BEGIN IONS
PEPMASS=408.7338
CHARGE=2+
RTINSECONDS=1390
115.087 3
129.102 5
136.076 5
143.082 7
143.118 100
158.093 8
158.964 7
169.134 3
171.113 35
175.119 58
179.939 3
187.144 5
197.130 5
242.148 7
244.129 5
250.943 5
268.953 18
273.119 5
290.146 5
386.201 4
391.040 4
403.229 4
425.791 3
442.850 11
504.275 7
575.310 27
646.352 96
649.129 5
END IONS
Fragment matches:
- 143.118: a2
- 646.352: y6
- 175.119: y1
- 171.113: b2
- 575.310: y5
- 158.093: y1-NH3
- 242.148: b3
- 504.275: y4
- 143.082: internal-AA
- 244.129: y4-NH3²⁺
- 273.119: y2-NH3
- 290.146: y2
- 403.229: y3
- 386.201: y3-NH3
- 115.087: internal-AA-CO
Hits: {"AVAATIDR": "99%"}
Mods: none | Molecular formula: C34H61N11O12 | Monoisotopic mass: 815.4501 Da | Error: +3.6 ppm | Matched intensity: 82% | Backbone bonds with an ion: 6 of 7 | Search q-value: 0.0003 | Observed mass: 815.453 Da | Order not fixed by the main ion series: A1-V2

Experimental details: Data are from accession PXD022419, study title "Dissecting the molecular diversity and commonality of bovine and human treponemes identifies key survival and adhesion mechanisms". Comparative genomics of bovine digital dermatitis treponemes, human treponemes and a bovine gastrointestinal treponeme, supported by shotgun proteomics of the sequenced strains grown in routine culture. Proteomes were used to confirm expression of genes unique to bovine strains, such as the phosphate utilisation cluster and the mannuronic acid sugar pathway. The sample: material: cell pellet. Proteins were digested with trypsin. MS used: Q Exactive.